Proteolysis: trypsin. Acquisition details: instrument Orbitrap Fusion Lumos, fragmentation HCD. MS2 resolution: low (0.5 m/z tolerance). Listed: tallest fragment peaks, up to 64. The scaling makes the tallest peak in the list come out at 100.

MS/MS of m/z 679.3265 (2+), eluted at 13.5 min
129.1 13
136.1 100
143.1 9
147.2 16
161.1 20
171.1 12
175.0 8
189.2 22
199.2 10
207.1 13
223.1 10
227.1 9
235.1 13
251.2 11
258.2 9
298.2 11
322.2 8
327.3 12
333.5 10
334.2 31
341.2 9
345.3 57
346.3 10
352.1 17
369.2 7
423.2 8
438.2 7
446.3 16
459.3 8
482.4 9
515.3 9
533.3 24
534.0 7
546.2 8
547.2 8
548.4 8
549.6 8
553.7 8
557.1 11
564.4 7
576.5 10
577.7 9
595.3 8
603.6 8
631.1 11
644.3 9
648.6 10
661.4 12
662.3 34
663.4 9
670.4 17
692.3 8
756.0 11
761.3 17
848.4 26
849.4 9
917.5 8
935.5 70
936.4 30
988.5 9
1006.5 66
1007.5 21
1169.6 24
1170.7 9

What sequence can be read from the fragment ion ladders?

The precursor appears at m/z 679.3265 with charge 2+; its neutral mass is 1356.638 Da.

y ions, from the C-terminus, starting at water plus a proton (19.018):
y1 147.2: +128.2 = K/Q
y3 345.3: +198.1 = a gap (could be P + T, or V + V, in either order)
y4 446.3: +101.0 = T
y5 533.3: +87.0 = S
y6 662.3: +129.0 = E
y7 761.3: +99.0 = V
y8 848.4: +87.1 = S
y9 935.5: +87.1 = S
y10 1006.5: +71.0 = A
y11 1169.6: +163.1 = Y
Subtract the last y ion from the whole peptide (MH+): 188.0 = a gap (could be G + M, or S + T, in either order)

b series, read from the N-terminus, starting from a proton (1.007):
b2 189.2: +188.2 = a gap (could be G + M, or S + T, in either order)
b3 352.1: +162.9 = Y
b4 423.2: +71.1 = A

Putting the steps together: [188.2 Da]YASSVEST[198.1 Da](K/Q). This is not a full sequence.

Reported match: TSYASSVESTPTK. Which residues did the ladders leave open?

The gap of 188.2 is TS, calculated 188.080.
The gap of 198.1 is PT, calculated 198.100.
Its calculated mass is 1356.641 Da, and the precursor gives 1356.638.

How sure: almost certain
Peaks accounted for: imm(Y) 136.1, y9 935.5, y10 1006.5, y3 345.3, y6 662.3, b3-H2O 334.2, y9+i 936.4, y8 848.4, y11 1169.6, y5 533.3, b2 189.2, y10+i 1007.5, a2 161.1, y7 761.3, precursor-H2O^2 670.4, b3 352.1, y1 147.2, y4 446.3, y1-H2O 129.1, y3-H2O 327.3, b2-H2O 171.1, y8+i 849.4, y6-H2O 644.3, y6+i 663.4, y11+i 1170.7, y9-H2O 917.5, b4 423.2